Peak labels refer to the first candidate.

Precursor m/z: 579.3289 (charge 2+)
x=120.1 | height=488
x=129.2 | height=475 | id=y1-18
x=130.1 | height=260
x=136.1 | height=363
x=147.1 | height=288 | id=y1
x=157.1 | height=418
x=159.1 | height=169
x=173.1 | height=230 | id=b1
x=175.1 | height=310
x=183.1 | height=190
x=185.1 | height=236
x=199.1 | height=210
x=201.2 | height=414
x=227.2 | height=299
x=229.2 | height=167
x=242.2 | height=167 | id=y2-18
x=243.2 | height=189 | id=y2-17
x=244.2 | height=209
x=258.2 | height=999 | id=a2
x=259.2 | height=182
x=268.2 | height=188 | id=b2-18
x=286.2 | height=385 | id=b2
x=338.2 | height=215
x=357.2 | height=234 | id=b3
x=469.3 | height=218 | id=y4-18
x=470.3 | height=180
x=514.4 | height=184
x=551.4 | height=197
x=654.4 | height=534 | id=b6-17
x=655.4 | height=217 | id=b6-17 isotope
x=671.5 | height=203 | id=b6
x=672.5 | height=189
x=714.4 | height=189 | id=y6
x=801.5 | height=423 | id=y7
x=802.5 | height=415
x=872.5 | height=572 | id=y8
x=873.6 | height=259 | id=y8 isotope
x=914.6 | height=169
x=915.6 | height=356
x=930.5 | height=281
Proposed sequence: [Carbamidomethyl]-DLASVQNLIK (confidence 70%) or D[Carbamidomethyl]LASVQNLIK (confidence 15%)
These differ only in where the modification sits.
Protein: Spectrin alpha chain (A0A913XIN2)
Residues: 1635-1644

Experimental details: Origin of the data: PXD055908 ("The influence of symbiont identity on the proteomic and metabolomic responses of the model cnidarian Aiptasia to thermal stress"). Sample organism: Exaiptasia diaphana. Proteins were subjected to digestion with trypsin. The measurements used Orbitrap Fusion Lumos as the mass spectrometer and HCD for fragmentation. Fragment masses are of low resolution, good to about 0.5 m/z.